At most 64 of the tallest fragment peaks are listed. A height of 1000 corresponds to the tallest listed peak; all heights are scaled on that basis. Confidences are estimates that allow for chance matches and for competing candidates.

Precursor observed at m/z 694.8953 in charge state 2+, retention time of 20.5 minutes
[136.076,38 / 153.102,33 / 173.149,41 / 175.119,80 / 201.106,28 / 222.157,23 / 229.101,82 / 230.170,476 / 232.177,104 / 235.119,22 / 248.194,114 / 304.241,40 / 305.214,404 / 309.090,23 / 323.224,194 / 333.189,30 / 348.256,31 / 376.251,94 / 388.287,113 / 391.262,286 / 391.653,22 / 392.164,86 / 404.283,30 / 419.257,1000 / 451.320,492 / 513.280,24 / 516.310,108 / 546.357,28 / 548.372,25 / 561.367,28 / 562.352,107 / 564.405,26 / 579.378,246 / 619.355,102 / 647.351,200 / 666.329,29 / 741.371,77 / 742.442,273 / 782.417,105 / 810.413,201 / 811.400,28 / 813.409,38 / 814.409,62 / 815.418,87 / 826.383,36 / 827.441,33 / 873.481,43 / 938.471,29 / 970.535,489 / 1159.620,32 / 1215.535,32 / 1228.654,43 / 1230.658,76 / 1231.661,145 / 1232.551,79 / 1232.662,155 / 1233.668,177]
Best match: [+304.2071]-NPAFM[+15.9949]GK[+304.2071]
Match confidence: tentative, 50%
Other candidates: something unlisted (tentative, 50%)
Precursor neutral mass: 1387.776 Da
Identified fragments:
- 305.214: tag ion
- 391.262: a1
- 419.257: b1
- 451.320: y1
- 516.310: b2
- 873.481: y5
- 938.471: b6
- 970.535: y6

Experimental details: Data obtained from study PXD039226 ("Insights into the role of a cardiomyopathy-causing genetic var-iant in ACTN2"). The sample derives from Mus musculus. The study asks how the cardiomyopathy-causing Actn2 p.Met228Thr missense variant affects the developing heart, using homozygous mouse embryos, which die before birth. Ventricles from wild-type and homozygous E15.5 embryos (6 per group) were compared by TMT-labelled quantitative proteomics, multiplexed in a single run. Sample conditions: strain: C57BL/6J; material: embryonic heart ventricle; time: embryonic day 15.5; multiplexed genotypes: wild type and homozygous Actn2 p.Met228Thr (6 each). Digestion enzyme: trypsin. Acquisition instrument: Q Exactive HF.